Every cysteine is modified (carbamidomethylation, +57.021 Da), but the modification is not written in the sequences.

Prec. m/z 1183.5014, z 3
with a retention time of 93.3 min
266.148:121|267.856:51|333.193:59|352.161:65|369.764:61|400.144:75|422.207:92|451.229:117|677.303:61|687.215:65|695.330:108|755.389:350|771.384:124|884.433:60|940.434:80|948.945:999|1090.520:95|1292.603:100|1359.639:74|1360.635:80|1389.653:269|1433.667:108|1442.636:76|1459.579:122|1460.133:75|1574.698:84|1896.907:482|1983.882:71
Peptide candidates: {"QGSGSSQPM[Oxidation]EVQEGYGFGSDDPYSSAEPHVSGMK": "uncertain, 60%", "other": "uncertain, 40%"}
Precursor neutral mass: 3547.482 Da
Peak labels: 422.207 [y4] | 755.389 [y7] | 884.433 [y8] | 1292.603 [y12] | 1389.653 [y13] | 695.330 [y13^2+] | 400.144 [b5-NH3]

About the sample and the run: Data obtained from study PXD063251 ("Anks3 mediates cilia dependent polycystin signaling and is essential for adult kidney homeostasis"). Species sampled: Mus musculus. Sample details: strain: Pkd1 flox/flox; Pax8rtTA; TetOCre; material: primary kidney cell culture; extract: anti-Anks3 immunoprecipitate, 75 kDa gel band. Digestion: trypsin. These spectra were measured on Q Exactive Plus.